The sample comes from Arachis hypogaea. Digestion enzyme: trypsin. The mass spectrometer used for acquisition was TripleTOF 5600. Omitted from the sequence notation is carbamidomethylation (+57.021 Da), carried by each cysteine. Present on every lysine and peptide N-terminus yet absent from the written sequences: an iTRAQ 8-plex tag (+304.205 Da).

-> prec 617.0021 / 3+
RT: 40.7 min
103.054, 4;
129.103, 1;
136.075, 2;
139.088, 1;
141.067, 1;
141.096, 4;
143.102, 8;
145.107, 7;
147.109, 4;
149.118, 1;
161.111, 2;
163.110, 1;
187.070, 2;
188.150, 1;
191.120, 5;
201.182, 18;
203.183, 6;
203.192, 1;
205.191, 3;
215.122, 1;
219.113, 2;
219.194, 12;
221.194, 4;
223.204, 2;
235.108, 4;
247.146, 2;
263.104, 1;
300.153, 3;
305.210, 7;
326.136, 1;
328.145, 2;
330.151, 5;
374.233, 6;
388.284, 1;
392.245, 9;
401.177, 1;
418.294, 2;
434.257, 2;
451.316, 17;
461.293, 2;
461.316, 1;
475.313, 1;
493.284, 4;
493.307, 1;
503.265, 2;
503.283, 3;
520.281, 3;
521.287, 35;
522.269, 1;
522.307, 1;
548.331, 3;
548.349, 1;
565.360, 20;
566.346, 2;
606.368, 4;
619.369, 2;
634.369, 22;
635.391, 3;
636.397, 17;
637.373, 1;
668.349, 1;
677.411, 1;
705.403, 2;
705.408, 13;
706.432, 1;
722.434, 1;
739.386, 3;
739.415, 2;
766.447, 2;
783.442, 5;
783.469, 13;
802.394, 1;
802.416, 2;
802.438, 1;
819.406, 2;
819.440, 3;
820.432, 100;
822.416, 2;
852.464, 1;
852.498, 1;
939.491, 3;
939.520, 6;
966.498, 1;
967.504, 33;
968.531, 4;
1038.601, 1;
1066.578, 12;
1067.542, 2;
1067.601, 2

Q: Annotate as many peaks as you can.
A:
y1 +K: 451.316
y2 +N: 565.360
y3 +A: 636.397
y4 +F: 783.469
b1 +S: 392.245
b2 +E: 521.287
b3 +L: 634.369
b4 +A: 705.408
b5 +D: 820.432
b6 +F: 967.504
b7 +V: 1066.578
y2-NH3: 548.331
y3-NH3: 619.369
y4-NH3: 766.447
b2-H2O: 503.283
b5-H2O: 802.416
a2: 493.284
a3: 606.368
a4: 677.411
int(AD): 187.070
int(FA-CO): 191.120
int(FA): 219.113
int(DF-CO): 235.108
int(FV): 247.146
int(DF): 263.104
int(LAD): 300.153
intact tag: 305.210

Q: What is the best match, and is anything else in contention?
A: SELADFVFANK (0.99)

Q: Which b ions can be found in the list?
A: b1, b2, b3, b4, b5, b6 and b7.

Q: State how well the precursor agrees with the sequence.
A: The theoretical value, m/z 617.0154, yields a relative error of -21.5 ppm.